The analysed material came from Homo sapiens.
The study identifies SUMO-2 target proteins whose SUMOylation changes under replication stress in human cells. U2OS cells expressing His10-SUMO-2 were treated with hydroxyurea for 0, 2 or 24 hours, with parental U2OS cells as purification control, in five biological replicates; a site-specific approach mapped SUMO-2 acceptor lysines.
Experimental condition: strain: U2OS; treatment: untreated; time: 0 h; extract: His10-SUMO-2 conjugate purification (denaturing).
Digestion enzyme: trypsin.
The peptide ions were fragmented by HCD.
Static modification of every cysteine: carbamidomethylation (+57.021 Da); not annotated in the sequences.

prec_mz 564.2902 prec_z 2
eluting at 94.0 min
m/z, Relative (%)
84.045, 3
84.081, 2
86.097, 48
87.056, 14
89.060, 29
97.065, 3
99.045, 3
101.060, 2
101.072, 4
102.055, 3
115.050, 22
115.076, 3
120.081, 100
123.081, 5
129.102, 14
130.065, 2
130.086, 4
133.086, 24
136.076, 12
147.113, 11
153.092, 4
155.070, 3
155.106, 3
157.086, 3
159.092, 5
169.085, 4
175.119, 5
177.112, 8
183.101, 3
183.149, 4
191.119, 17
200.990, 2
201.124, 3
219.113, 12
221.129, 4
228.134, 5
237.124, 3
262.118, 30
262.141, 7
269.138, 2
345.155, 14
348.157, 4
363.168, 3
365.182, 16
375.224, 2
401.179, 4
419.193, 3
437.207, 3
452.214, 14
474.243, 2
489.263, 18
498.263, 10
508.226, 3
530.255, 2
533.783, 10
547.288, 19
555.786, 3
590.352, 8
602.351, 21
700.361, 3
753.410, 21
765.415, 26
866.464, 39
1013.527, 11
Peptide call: (carb)-AFTYINLDK [firm, 99%]
Calculated mass: 1126.5659 Da
Mass error: -0.0 ppm
Backbone bonds with an ion: 8 of 8
Protein: Transferrin receptor protein 1 (TFRC, P02786)
Position in protein: 478-486
Protein's organism: Homo sapiens
Order not shown by the fragments: none
What each peak is: 84.081: Imm-K-NH3; 86.097: Imm-L/I; 87.056: a1; 115.050: b1; 120.081: Imm-F; 129.102: y1-H2O; 130.086: y1-NH3; 136.076: Imm-Y; 147.113: y1; 228.134: int(IN); 262.118: b2; 262.141: y2; 345.155: b3-H2O; 363.168: b3; 375.224: y3; 489.263: y4; 498.263: y8-H2O^2; 602.351: y5; 765.415: y6; 866.464: y7; 1013.527: y8